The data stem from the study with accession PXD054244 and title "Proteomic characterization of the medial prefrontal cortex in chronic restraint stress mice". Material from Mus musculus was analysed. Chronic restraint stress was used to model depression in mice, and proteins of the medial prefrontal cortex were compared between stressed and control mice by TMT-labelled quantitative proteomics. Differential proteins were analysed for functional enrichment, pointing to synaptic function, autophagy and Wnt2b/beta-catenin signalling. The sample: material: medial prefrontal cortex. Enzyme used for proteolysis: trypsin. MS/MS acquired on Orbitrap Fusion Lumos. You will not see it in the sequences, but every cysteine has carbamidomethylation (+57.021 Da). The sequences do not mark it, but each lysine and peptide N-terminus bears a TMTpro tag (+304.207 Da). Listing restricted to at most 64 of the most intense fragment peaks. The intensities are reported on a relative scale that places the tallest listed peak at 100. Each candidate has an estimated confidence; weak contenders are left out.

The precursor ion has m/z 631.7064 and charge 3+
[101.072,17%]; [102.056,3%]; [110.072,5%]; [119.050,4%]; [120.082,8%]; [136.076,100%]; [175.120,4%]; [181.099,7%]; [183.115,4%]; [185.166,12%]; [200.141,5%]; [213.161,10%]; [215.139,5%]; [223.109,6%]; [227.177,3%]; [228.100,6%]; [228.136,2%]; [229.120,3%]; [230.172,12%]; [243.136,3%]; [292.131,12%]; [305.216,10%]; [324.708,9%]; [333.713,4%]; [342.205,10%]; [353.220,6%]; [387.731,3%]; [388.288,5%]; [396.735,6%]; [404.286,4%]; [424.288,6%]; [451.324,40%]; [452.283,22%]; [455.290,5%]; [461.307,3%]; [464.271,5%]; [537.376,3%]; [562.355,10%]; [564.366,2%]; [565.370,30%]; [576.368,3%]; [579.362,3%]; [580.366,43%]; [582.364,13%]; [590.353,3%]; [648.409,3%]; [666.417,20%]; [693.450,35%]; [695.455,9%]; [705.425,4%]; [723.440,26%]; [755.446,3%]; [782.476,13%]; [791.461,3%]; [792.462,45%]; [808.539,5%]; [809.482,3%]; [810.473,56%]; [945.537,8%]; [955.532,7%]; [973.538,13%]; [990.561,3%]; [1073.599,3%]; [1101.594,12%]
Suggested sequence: FLTGSYQVLEK [0.99]
Mods: only the fixed ones
Share of listed intensity explained: 80%
Bond coverage: 10 of 10
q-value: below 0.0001
Protein: Arf-GAP with GTPase, ANK repeat and PH domain-containing protein 2 (Agap2, Q3UHD9)
Position in protein: 420-430
Protein's organism: Mus musculus
Measured neutral mass: 1892.097 Da
Order not shown by the fragments: none
Fragment matches: y(1) = 451.324; y(2) = 580.366; y(3) = 693.450; b(1) = 452.283; b(2) = 565.370; b(3) = 666.417; b(4) = 723.440; b(5) = 810.473; b(6) = 973.538; b(7) = 1101.594; y(2)-18 = 562.355; b(3)-18 = 648.409; b(4)-18 = 705.425; b(5)-18 = 792.462; b(6)-18 = 955.532; a(1) = 424.288; a(2) = 537.376; a(5) = 782.476; a(6) = 945.537; a(7) = 1073.599; int. VL-28 = 185.166; int. QV-28 = 200.141; int. VL = 213.161; int. LT = 215.139; int. QV = 228.136; int. LE = 243.136; int. YQ = 292.131; int. VLE = 342.205; immonium Q = 101.072; immonium E = 102.056; immonium F = 120.082; immonium Y = 136.076; cleaved tag = 305.216